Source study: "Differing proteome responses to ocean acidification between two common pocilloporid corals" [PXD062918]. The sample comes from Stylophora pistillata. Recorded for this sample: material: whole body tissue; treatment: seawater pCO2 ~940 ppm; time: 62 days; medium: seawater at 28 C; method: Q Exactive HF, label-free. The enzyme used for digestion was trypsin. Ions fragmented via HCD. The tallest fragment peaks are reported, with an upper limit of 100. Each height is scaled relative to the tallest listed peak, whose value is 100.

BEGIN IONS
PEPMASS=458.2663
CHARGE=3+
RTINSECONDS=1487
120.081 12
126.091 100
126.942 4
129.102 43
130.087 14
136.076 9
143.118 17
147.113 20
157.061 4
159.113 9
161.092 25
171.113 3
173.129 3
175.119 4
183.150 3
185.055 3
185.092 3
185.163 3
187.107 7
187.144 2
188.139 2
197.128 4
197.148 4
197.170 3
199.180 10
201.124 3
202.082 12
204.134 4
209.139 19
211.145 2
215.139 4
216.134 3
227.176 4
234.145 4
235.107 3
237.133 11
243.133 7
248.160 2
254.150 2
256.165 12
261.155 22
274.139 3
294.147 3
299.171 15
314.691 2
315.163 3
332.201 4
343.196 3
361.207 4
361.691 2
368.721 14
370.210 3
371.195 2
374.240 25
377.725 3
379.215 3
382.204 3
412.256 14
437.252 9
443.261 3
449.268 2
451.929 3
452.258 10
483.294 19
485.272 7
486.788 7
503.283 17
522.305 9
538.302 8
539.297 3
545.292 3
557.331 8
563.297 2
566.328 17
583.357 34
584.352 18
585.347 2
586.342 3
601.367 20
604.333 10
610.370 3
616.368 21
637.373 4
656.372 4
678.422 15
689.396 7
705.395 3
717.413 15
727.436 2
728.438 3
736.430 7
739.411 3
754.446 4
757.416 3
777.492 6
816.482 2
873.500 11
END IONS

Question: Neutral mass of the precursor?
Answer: That works out to 1371.777 Da: (m/z − 1.00728) × 3.

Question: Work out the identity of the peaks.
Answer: 129.102 y1-18, 130.087 y1-17, 147.113 y1, 185.055 b2-17, 187.107 y2-17, 202.082 b2, 204.134 y2, 261.155 y3, 315.163 b3, 370.210 b7-18^2+, 374.240 y4, 379.215 b7^2+, 443.261 b4, 452.258 p-18^3+, 485.272 y5-18, 503.283 y5, 539.297 b5-18, 616.368 y6, 656.372 b6, 717.413 y7, 739.411 b7-18, 757.416 b7, 816.482 y8

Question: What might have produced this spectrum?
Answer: SNLKNVTLELGGK
Conf.: high, 99%